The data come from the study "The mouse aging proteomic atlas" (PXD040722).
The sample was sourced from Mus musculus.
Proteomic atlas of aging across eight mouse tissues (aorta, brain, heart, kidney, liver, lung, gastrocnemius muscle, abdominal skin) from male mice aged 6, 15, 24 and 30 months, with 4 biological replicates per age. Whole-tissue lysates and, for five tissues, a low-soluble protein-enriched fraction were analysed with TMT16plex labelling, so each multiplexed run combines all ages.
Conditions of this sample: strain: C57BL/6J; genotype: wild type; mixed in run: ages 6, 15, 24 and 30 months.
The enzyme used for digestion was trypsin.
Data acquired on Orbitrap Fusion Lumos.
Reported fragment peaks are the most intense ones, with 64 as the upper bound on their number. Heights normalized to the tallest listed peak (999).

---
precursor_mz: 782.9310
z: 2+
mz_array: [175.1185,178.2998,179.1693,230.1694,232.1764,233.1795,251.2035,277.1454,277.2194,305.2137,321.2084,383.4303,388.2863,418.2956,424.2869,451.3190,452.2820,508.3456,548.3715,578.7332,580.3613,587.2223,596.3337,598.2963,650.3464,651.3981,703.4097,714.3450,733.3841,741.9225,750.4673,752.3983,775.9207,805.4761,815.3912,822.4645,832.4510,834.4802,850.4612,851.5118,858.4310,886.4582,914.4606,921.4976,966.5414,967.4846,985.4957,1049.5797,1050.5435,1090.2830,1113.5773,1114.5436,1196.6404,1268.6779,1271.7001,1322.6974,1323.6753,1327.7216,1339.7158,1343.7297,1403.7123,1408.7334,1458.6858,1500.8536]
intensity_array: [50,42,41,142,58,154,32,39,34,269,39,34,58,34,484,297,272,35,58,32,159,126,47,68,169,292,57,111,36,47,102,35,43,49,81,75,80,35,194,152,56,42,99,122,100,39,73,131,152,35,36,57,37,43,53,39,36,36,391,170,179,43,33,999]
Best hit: (+304.21)-FM(+15.99)DTVAEK(+304.21) (0.99)
PTMs: a TMTpro tag on the N-terminus, oxidation on M2 and a TMTpro tag on K8; Elemental formula: C57[13C]14H115N11[15N]4O21S; Calculated mass: 1563.8464 Da; Mass error: +0.7 ppm; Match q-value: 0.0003; Protein match: Clusterin (Clu, Q06890); Species: Mus musculus; Order taken from the database: none
Peak assignments: 451.3190 y(1)+ | 580.3613 y(2)+ | 651.3981 y(3)+ | 750.4673 y(4)+ | 851.5118 y(5)+ | 966.5414 y(6)+ | 1113.5773 y(7)+ | 452.2820 b(1)+ | 714.3450 b(3)+ | 815.3912 b(4)+ | 914.4606 b(5)+ | 985.4957 b(6)+ | 1114.5436 b(7)+ | 834.4802 y(5)-NH3+ | 1049.5797 y(7)-CH4SO+ | 650.3464 b(3)-CH4SO+ | 850.4612 b(5)-CH4SO+ | 921.4976 b(6)-CH4SO+ | 967.4846 b(6)-H2O+ | 1050.5435 b(7)-CH4SO+ | 424.2869 a(1)+ | 305.2137 whole tag